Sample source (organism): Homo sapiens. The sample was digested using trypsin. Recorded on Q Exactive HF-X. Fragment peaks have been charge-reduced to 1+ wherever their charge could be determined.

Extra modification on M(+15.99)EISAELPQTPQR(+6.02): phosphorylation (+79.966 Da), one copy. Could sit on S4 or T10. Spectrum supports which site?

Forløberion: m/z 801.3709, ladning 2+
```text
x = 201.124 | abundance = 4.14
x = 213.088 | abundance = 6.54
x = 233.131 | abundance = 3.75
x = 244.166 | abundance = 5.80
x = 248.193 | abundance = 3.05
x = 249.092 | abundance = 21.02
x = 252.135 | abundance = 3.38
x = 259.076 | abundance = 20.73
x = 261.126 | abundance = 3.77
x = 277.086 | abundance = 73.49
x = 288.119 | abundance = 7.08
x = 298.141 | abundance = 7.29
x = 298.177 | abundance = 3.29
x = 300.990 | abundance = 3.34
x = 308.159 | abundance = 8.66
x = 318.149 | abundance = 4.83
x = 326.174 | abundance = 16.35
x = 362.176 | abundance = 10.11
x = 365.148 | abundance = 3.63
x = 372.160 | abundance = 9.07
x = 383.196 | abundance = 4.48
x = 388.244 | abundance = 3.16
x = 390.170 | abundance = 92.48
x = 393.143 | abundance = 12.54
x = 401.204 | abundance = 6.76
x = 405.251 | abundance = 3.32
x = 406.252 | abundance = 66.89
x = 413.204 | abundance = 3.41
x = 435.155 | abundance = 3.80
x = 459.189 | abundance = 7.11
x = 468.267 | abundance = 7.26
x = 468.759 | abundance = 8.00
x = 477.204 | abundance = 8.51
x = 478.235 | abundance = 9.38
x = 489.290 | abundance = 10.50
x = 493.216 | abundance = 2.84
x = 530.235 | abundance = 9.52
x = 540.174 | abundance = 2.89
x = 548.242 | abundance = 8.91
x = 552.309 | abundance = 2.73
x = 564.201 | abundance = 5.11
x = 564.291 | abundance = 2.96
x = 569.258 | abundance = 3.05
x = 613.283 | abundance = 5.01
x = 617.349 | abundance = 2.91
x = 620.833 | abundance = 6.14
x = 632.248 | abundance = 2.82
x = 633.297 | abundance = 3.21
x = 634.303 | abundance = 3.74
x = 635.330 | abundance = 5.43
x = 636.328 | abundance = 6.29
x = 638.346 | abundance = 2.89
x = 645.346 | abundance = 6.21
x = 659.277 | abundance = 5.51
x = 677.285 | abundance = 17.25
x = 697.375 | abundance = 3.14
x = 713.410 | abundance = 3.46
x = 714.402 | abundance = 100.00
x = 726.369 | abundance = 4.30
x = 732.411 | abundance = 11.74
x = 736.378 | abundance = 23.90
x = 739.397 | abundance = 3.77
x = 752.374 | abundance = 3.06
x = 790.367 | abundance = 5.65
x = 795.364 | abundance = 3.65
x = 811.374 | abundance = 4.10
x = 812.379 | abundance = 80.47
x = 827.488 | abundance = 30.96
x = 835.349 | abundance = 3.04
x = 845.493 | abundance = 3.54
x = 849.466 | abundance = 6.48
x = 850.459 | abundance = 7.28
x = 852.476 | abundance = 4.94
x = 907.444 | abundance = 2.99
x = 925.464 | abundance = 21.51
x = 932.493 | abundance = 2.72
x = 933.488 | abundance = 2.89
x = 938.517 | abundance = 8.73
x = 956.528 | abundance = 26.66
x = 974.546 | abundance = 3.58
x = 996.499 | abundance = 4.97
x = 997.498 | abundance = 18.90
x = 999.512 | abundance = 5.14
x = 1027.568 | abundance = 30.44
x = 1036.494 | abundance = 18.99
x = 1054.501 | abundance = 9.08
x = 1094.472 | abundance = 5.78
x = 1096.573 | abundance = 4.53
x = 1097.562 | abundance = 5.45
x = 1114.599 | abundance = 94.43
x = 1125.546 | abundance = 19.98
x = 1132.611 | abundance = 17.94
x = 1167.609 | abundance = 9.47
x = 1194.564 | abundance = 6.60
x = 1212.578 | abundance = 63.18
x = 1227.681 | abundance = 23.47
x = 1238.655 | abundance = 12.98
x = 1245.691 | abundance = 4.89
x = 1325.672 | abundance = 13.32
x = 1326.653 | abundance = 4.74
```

The assignment to T10 agrees with y6 at 812.379, y7 at 925.464 and y9 at 1125.546, while the assignment to S4 does not. The site of modification is T10; the peptide is M(+15.99)EISAELPQT(+79.97)PQR(+6.02).

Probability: 99%
Fragment annotation: 201.124 = IS internal, 213.088 = b2-CH4SO, 249.092 = a2, 259.076 = b2-H2O, 277.086 = b2, 288.119 = SAE internal, 326.174 = b3-CH4SO, 362.176 = a3, 372.160 = b3-H2O, 388.244 = y3-H2O, 390.170 = b3, 401.204 = EISA internal, 406.252 = y3, 413.204 = b4-CH4SO, 459.189 = b4-H2O, 477.204 = b4, 489.290 = y4-H3PO4, 530.235 = b5-H2O, 548.242 = b5, 569.258 = y4-H2O, 613.283 = b6-CH4SO, 617.349 = y5-H3PO4, 632.248 = PQT(+79.97)PQ internal, 659.277 = b6-H2O, 677.285 = b6, 714.402 = y6-H3PO4, 726.369 = b7-CH4SO, 790.367 = b7, 812.379 = y6, 827.488 = y7-H3PO4, 925.464 = y7, 956.528 = y8-H3PO4, 1027.568 = y9-H3PO4, 1036.494 = y8-H2O, 1054.501 = y8, 1114.599 = y10-H3PO4, 1125.546 = y9, 1194.564 = y10-H2O, 1212.578 = y10, 1227.681 = y11-H3PO4, 1325.672 = y11